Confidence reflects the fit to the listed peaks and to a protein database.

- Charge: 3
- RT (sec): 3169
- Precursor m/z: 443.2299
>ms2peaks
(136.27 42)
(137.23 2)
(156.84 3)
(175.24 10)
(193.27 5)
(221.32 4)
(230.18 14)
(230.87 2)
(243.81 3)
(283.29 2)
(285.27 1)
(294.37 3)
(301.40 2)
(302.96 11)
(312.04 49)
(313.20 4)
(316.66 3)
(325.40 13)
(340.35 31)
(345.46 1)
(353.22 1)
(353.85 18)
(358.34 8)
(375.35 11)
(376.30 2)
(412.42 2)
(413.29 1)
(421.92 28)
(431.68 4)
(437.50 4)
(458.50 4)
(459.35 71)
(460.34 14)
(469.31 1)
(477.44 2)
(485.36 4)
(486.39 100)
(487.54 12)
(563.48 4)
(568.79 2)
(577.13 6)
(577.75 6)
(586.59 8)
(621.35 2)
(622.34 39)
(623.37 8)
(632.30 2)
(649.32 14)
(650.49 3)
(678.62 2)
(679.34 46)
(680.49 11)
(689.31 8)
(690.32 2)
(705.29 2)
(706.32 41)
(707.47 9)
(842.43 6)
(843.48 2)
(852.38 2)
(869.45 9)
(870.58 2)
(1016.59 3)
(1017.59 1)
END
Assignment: (tmt)-AGQYGYFHR
Confidence: firm, 99%
Formula: C59[13C]4H87N16[15N]O15
Theoretical neutral mass: 1326.6672 Da
Backbone bonds with an ion: 8 of 8
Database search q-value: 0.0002
Source protein: 60S ribosomal protein L3 (PAPYR_9099, A0ABQ8UBZ4)
Residues: 262-270
Taxon: Paratrimastix pyriformis
Residues the ladder does not order: none
Identified fragments:
486.39,b_3
459.35,y_3
312.04,y_2 or y_4++
679.34,y_5
136.27,imm. Y
706.32,b_5
622.34,y_4
340.35,y_5++
421.92,y_6++
353.85,b_5++
460.34,y_3 iso1
649.32,b_4
230.18,y_3++
325.40,b_4++
487.54,b_3 iso1
680.49,y_5 iso1
175.24,y_1
707.47,b_5 iso1
869.45,b_6
623.37,y_4 iso1
689.31,b_5-NH3
358.34,b_2
842.43,y_6
437.50,precursor-H2O+++
650.49,b_4 iso1
156.84,y_2++
1016.59,b_7
870.58,b_6 iso1
843.48,y_6 iso1
690.32,b_5-NH3 iso1
301.40,b_1
632.30,b_4-NH3
1017.59,b_7 iso1

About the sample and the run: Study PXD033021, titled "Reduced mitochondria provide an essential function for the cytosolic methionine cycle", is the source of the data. This one is from Paratrimastix pyriformis. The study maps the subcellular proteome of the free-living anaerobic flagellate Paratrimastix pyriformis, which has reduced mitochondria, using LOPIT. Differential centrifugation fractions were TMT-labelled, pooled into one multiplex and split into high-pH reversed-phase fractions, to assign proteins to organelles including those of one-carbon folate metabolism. Digest: trypsin. For these measurements the instrument was Orbitrap Fusion and fragmentation was done by CID. Fragments were measured at unit resolution, so match them within 0.5 m/z.